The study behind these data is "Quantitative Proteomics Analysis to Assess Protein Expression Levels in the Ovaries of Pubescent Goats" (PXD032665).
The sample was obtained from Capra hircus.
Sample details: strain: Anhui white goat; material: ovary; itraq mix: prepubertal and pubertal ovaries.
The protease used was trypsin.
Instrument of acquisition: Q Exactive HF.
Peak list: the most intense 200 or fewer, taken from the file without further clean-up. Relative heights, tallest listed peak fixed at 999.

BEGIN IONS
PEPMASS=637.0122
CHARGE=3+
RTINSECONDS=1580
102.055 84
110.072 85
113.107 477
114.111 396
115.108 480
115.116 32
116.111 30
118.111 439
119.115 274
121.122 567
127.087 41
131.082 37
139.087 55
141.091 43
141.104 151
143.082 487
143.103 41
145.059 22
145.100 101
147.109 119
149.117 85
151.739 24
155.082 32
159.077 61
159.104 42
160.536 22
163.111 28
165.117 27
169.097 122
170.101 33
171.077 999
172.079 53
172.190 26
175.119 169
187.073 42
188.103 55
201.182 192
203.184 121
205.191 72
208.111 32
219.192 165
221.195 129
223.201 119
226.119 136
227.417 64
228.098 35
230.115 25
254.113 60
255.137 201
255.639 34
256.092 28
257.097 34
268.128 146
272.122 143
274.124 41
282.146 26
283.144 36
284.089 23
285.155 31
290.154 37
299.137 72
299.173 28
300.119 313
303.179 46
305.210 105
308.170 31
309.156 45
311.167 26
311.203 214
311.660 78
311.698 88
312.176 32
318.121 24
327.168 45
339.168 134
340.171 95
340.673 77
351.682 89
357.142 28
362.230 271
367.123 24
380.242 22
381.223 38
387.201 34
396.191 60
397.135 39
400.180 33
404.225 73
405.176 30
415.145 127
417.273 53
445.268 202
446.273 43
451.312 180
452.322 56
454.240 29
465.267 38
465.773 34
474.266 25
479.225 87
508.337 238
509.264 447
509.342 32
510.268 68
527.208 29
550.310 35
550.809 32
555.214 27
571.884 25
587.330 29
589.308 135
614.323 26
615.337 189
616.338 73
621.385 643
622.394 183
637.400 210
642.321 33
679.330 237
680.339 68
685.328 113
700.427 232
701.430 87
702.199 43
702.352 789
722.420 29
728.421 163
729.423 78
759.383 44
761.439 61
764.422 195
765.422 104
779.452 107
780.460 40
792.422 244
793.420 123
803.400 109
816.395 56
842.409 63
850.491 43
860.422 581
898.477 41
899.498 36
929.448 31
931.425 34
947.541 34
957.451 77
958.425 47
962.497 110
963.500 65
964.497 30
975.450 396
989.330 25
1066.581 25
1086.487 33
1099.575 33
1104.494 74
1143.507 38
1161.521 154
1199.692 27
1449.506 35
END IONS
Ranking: {"[+304.2054]-GM[+15.9949]P[+15.9949]GLP[+15.9949]GPAGTP[+15.9949]GK[+304.2054]": "75%"}
Measured neutral mass: 1908.015 Da
Fragment assignments: 451.31: y1 | 508.34: y2 | 621.39: y3 | 311.20: y3++ | 722.42: y4 | 779.45: y5 | 850.49: y6 | 947.54: y7 | 474.27: y7++ | 362.23: b1 | 509.26: b2 | 679.33: b4 | 792.42: b5 | 962.50: b7 | 761.44: y5-H2O | 381.22: y5-H2O++ | 465.27: y7-H2O++ | 550.31: y9-H2O++ | 445.27: b2-CH4SO | 615.34: b4-CH4SO | 728.42: b5-CH4SO | 1066.58: b9-CH4SO | 764.42: a5 | 226.12: internal-GPA | 254.11: internal-GTP[+15.9949]-H2O | 268.13: internal-P[+15.9949]GP | 272.12: internal-GTP[+15.9949] | 305.21: cleaved tag | 113.11: tag reporter | 114.11: tag reporter | 115.11: tag reporter | 115.12: tag reporter | 116.11: tag reporter | 118.11: tag reporter | 119.12: tag reporter | 121.12: tag reporter | 446.27: b2-CH4SO iso1 | 465.77: y7-H2O++ iso1 | 509.34: y2 iso1 | 510.27: b2 iso1 | 550.81: y9-H2O++ iso1 | 616.34: b4-CH4SO iso1 | 622.39: y3 iso1 | 680.34: b4 iso1 | 729.42: b5-CH4SO iso1 | 765.42: a5 iso1 | 780.46: y5 iso1 | 793.42: b5 iso1 | 963.50: b7 iso1 | 964.50: b7 iso2